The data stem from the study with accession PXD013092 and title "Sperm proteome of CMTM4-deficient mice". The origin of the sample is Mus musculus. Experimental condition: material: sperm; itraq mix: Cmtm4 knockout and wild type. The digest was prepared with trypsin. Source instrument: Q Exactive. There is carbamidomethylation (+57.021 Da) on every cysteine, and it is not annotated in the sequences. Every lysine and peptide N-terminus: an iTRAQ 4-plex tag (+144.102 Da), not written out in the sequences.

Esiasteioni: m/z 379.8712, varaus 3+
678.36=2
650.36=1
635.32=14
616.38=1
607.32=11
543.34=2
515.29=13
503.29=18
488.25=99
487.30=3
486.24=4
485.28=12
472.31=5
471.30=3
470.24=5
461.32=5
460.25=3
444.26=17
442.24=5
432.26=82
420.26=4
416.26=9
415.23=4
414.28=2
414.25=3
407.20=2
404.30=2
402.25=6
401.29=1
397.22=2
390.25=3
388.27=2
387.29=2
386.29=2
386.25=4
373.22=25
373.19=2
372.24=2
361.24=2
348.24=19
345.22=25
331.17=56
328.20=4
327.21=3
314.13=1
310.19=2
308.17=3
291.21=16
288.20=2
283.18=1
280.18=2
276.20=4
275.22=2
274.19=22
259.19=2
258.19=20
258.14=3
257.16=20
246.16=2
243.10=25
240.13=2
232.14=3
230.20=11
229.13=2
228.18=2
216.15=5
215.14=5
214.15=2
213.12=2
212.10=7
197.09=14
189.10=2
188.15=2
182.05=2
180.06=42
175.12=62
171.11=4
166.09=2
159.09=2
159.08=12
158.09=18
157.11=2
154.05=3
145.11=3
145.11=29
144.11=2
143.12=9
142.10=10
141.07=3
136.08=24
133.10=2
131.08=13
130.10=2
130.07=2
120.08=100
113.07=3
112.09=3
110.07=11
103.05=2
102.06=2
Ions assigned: 120.08: immonium F | 488.25: b3 | 432.26: y4 | 175.12: y1 | 145.11: cleaved tag | 373.22: b2 | 345.22: y3 | 274.19: y2 | 258.19: b1 | 257.16: y2-NH3 | 503.29: y5 | 158.09: y1-NH3 | 635.32: b4 | 131.08: int AS-CO | 485.28: y5-H2O | 159.08: int AS | 607.32: a4 | 230.20: a1 | 143.12: int AV-CO | 470.24: b3-H2O | 415.23: y4-NH3 | 328.20: y3-NH3 | 171.11: int AV | 414.25: y4-H2O | 460.25: a3 | 327.21: y3-H2O | 258.14: int SAV | 112.09: immonium R-NH3 | 141.07: int AS-H2O | 157.11: y1-H2O | 240.13: int SAV-H2O | 650.36: y6
Top candidate: LN[+0.9840]DFASAVR [0.99]
Share of listed intensity explained: 61%
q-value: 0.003
Measured neutral mass: 1136.592 Da
Residues whose order the peaks leave open: none